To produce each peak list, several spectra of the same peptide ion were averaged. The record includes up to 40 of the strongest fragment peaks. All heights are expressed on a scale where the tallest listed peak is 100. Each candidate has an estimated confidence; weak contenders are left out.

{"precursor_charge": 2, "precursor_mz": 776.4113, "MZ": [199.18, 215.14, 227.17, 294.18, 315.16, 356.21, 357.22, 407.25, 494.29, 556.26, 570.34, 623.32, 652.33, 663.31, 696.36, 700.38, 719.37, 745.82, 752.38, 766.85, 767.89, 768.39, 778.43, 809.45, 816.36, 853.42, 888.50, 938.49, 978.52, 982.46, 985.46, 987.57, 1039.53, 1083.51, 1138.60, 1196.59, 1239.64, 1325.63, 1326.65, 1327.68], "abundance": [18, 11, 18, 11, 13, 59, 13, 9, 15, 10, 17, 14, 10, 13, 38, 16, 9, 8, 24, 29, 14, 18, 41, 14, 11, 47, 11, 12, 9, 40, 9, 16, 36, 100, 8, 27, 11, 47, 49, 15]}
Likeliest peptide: LIEITETEESLFK (secure, 99%)
Modified residues: none; Elemental formula: C70H114N14O25; Theoretical neutral mass: 1550.8080 Da; Residues whose order the peaks leave open: F12-K13
Fragment ions: 199.18: a2, 215.14: internal-IT, 227.17: b2, 294.18: y2, 356.21: b3, 357.22: b3 iso1, 407.25: y3, 494.29: y4, 570.34: b5, 623.32: y5, 663.31: y11(2+), 752.38: y6, 767.89: prec-NH3(2+), 768.39: prec-NH3(2+) iso1, 853.42: y7, 982.46: y8, 1083.51: y9, 1196.59: y10, 1325.63: y11, 1326.65: y11 iso1

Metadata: Derived from Zea mays. Fragmentation by CID.